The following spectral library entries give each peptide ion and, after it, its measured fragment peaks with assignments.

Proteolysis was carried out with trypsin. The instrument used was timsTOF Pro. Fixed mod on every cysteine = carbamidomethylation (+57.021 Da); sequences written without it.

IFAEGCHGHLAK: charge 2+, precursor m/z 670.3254
314.128 = 175 | 322.179 = 119
348.153 = 308 [int. FAE] | 440.211 = 122 [y8^2+]
499.273 = 120 | 505.215 = 145 [b9^2+]
506.217 = 157 | 518.251 = 161 [b5]
525.308 = 570 [y5] | 529.312 = 145
540.251 = 753 [y10^2+] | 541.731 = 126
549.190 = 214 | 550.252 = 123
556.193 = 120 | 604.783 = 252 [y11-H2O^2+]
605.273 = 190 [y11-NH3^2+] | 612.218 = 120
613.784 = 896 [y11^2+] | 614.280 = 999 [y11^2+ 13C]
634.282 = 220 | 661.827 = 208
662.271 = 215 | 662.363 = 290 [y6]
749.271 = 275 | 792.318 = 234
822.392 = 227 [y7] | 834.348 = 209
862.352 = 134 | 863.347 = 231
872.355 = 140 [b8] | 879.417 = 685 [y8]
896.341 = 127 | 933.387 = 397
990.456 = 153 [y9-H2O] | 1008.454 = 580 [y9]
1009.420 = 279 [b9] | 1079.472 = 215
1079.497 = 750 [y10] | 1080.491 = 943 [y10 13C]
Confidence: 99%